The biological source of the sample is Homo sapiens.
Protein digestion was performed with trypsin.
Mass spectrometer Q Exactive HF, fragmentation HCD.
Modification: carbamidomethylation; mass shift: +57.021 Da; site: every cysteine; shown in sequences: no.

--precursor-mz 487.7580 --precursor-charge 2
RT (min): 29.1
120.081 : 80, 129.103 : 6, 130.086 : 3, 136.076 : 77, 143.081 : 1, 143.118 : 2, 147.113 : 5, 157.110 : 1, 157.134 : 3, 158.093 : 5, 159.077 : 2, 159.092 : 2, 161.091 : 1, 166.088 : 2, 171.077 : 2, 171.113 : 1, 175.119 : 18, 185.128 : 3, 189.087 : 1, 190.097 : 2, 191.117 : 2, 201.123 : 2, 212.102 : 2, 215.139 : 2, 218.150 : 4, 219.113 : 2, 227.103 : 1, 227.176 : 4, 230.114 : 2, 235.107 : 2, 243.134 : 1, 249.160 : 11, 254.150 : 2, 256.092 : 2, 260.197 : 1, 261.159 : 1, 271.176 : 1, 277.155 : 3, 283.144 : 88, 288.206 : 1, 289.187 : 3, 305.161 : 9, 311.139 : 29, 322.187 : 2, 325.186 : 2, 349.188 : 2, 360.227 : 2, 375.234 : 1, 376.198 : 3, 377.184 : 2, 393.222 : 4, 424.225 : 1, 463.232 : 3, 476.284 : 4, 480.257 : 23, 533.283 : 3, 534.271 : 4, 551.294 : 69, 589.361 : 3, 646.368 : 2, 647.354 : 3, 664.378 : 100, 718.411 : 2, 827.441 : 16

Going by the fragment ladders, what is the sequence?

The precursor ion at m/z 487.7580 carries charge 2+, so its neutral mass is 973.501 Da.

Reading the y ions from the C-terminus, with water plus a proton (19.018) as the start:
y1 175.119: +156.101 = R
y2 322.187: +147.068 = F
y3 393.222: +71.035 = A
y4 480.257: +87.035 = S
y5 551.294: +71.037 = A
y6 664.378: +113.084 = L/I
y7 827.441: +163.063 = Y
The gap from the last y ion to the whole peptide (MH+) is 147.07, which corresponds to F

b ladder from the N-terminus, baseline proton = 1.007:
b2 311.139: +310.132 = a mass that would fit F + Y
b3 424.225: +113.086 = L/I

Match: FYIASAFR, calculated mass 973.502 Da. These steps cannot tell L from I.

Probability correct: 99%
Identified fragments: 120.081 [immonium F] | 136.076 [immonium Y] | 157.110 [y1-H2O] | 157.134 [int(IA-CO)] | 158.093 [y1-NH3] | 159.077 [int(AS)] | 175.119 [y1] | 185.128 [int(IA)] | 191.117 [int(AF-CO)] | 212.102 [int(ASA-H2O)] | 219.113 [int(AF)] | 230.114 [int(ASA)] | 249.160 [int(YI-CO)] | 277.155 [int(YI)] | 283.144 [a2] | 305.161 [y2-NH3] | 311.139 [b2] | 322.187 [y2] | 376.198 [y3-NH3] | 377.184 [int(ASAF)] | 393.222 [y3] | 424.225 [b3] | 463.232 [y4-NH3] | 480.257 [y4] | 533.283 [y5-H2O] | 534.271 [y5-NH3] | 551.294 [y5] | 646.368 [y6-H2O] | 647.354 [y6-NH3] | 664.378 [y6] | 827.441 [y7]